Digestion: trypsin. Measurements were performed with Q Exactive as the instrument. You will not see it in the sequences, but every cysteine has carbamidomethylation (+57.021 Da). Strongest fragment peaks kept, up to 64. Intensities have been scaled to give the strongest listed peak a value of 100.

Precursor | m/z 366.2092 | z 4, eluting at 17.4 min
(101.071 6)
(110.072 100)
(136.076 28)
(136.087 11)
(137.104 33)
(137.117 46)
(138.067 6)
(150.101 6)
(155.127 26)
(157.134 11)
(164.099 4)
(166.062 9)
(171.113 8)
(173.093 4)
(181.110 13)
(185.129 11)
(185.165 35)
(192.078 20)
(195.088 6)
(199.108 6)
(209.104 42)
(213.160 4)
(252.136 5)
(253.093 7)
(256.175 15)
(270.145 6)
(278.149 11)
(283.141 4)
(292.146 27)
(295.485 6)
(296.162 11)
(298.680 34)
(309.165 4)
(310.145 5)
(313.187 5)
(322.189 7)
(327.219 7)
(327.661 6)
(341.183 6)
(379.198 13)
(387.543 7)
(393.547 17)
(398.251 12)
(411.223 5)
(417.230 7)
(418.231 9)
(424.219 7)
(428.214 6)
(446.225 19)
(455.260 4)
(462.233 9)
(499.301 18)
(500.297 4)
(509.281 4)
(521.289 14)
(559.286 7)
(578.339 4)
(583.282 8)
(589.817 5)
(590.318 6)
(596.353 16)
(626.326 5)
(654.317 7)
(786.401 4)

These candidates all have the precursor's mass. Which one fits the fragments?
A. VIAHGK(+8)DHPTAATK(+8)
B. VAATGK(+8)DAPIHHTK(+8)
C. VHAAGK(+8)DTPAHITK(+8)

A, sequence VIAHGK(+8)DHPTAATK(+8). b and y ions matched in the spectrum: 11 for A, 4 for B and 2 for C.

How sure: 0.99
Assignments: [(110.072, "immonium H"), (137.117, "y1-18"), (155.127, "y1"), (185.165, "a2"), (213.160, "b2"), (252.136, "int. PTA-18"), (256.175, "y2"), (270.145, "int. PTA"), (298.680, "y6^2"), (309.165, "int. GK(+8)D"), (322.189, "int. IAH"), (341.183, "int. PTAA"), (393.547, "y11^3"), (398.251, "y4"), (417.230, "y12^3"), (446.225, "int. HGK(+8)D"), (499.301, "y5"), (521.289, "y10^2"), (578.339, "y6-18"), (589.817, "y11^2"), (590.318, "y11^2 13C"), (596.353, "y6")]